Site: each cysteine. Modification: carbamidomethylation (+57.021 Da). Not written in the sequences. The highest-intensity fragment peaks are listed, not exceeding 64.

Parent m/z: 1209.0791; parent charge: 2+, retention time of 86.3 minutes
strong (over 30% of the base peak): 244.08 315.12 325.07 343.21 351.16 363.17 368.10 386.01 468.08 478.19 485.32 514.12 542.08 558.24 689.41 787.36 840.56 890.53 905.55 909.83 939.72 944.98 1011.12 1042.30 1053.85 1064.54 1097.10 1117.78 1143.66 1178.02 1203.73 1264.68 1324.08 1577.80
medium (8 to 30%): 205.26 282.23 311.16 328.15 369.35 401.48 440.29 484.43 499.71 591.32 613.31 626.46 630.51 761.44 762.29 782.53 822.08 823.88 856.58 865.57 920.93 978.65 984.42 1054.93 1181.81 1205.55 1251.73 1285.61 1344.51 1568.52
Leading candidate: DQVAAGAQVIDVNMDEGLLDSEK (confidence 99%)
PTMs: none
Formula: C100H165N27O40S
Calculated mass: 2416.1428 Da
Explained intensity: 30%
Bond coverage: 10 of 22
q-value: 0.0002
Measured neutral mass: 2416.144 Da
Stretches of unproven order: D1-Q2, G6-A7, Q8-V9, I10-D15, G17-L18, S21-K23
What each peak is:
* 363.17 = y3
* 478.19 = y4
* 591.32 = y5
* 761.44 = y7
* 890.53 = y8
* 1577.80 = y14
* 244.08 = b2
* 343.21 = b3
* 485.32 = b5
* 613.31 = b7
* 840.56 = b9
* 1264.68 = b13-NH3
* 315.12 = a3

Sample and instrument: The sample comes from Methylorubrum extorquens PA1. Recorded for this sample: strain: PA1; material: bacterial cells. Protein digestion was performed with trypsin. Tandem mass spectra were obtained on Orbitrap Fusion by means of HCD fragmentation. Expect fragment mass errors of up to 0.5 m/z.